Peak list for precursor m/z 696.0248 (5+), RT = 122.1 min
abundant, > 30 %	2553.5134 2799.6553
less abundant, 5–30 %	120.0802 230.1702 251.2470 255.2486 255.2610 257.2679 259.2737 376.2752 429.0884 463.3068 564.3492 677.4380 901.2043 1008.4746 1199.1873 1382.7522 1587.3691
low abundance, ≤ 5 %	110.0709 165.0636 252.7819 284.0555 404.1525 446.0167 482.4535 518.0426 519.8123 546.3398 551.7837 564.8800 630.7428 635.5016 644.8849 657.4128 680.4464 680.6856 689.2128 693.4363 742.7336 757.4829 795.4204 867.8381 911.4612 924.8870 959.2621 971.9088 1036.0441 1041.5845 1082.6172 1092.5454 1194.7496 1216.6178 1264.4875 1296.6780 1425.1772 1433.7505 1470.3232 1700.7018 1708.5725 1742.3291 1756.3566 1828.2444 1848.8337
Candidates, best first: {"IAK[TMT6plex]DIK[TMT6plex]PITEIK[TMT6plex]QTGNDFVITSK[TMT6plex]": "good, 90%"}
PTMs: a TMT 6/10/11-plex tag on K3, a TMT 6/10/11-plex tag on K6, a TMT 6/10/11-plex tag on K12 and a TMT 6/10/11-plex tag on K23; Chemical formula: C147[13C]16H275N33[15N]4O44; Precursor mass error: +1.1 ppm; Matched intensity: 43%; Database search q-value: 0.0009; Protein match: Fatty acid-binding protein, liver-type (A0A3Q2GN34); Location: 31-53; Protein's organism: Cyprinodon variegatus; Order not fixed by the main ion series: I1-D4, I5-D17, F18-V19
What each peak is:
120.0802: immonium F
230.1702: cleaved tag
376.2752: y1
463.3068: y2
546.3398: y3-H2O
564.3492: y3
657.4128: b4
677.4380: y4
2553.5134: b17
2799.6553: b19

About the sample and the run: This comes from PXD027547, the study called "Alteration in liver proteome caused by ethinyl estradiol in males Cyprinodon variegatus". The sample originates from Cyprinodon variegatus. The study asks how the synthetic estrogen ethinyl estradiol changes the liver proteome of adult male sheepshead minnow. Fish were exposed to 100 ng/L ethinyl estradiol or a DMSO solvent control for 7 days. Five pools per treatment, each of three fish, were labelled in one TMT10-plex set and split into 8 fractions. Recorded for this sample: run type: fraction series; material: liver; sex: male; TMT mix: 5 ethinyl estradiol 100 ng/L pools and 5 solvent control (DMSO) pools; time: 7 days exposure. Protease for the digest: trypsin. The spectra were recorded on LTQ Orbitrap Elite.